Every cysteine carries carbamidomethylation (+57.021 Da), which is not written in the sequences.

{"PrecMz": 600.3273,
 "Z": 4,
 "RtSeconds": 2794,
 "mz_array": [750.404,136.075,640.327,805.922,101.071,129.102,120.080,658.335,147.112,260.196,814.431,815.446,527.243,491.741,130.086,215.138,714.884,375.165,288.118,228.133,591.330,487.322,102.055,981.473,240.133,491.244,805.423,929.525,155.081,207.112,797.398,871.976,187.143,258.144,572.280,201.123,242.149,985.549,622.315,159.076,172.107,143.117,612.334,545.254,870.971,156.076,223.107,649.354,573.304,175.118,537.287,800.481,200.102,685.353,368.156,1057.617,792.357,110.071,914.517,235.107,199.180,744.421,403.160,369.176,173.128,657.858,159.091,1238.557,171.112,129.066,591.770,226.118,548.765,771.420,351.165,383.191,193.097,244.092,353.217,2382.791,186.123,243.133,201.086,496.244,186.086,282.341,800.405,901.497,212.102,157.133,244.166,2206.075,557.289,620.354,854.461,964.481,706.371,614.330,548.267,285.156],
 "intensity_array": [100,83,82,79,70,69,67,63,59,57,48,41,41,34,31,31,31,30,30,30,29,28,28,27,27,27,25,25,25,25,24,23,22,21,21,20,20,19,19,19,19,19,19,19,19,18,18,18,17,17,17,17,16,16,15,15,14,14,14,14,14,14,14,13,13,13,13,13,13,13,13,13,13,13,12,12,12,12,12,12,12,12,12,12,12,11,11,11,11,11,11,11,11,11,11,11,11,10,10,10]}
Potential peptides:
#1 EKESALLQANQEKEEAINILK: 0.99
Calculated monoisotopic mass: 2397.2751 Da
Precursor error: +2.1 ppm
Matched intensity: 46%
Backbone bonds with an ion: 14 of 20
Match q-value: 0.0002
From protein: Rootletin-like isoform X1 (LOC116290534, A0A6P8HCS5)
Protein positions: 1047-1067
Stretches of unproven order: E1-K2, E3-A5, Q11-E12, E15-I17
Identified fragments: 750.404 -> y13 2+, 640.327 -> b6-H2O, 805.922 -> y14-NH3 2+, 101.071 -> immonium Q, 129.102 -> y1-H2O, 658.335 -> b6, 147.112 -> y1, 260.196 -> y2, 814.431 -> y14 2+, 527.243 -> b5-H2O, 130.086 -> y1-NH3, 714.884 -> y12 2+, 288.118 -> internal ESA, 487.322 -> y4, 102.055 -> a1, 240.133 -> b2-H2O, 805.423 -> y14-H2O 2+, 929.525 -> y8, 187.143 -> y3 2+, 258.144 -> b2, 545.254 -> b5, 870.971 -> y15 2+, 649.354 -> y11-NH3 2+, 800.481 -> y7, 1057.617 -> y9, 369.176 -> b3-H2O, 657.858 -> y11 2+, 771.420 -> b7, 244.166 -> y4 2+, 706.371 -> y12-NH3 2+

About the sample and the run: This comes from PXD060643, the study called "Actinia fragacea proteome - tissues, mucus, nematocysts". Species: Actinia fragacea. Recorded for this sample: extract: SDT buffer protein extract, trypsin digest. Proteins were cut into peptides with trypsin. The spectra were recorded on Q Exactive HF.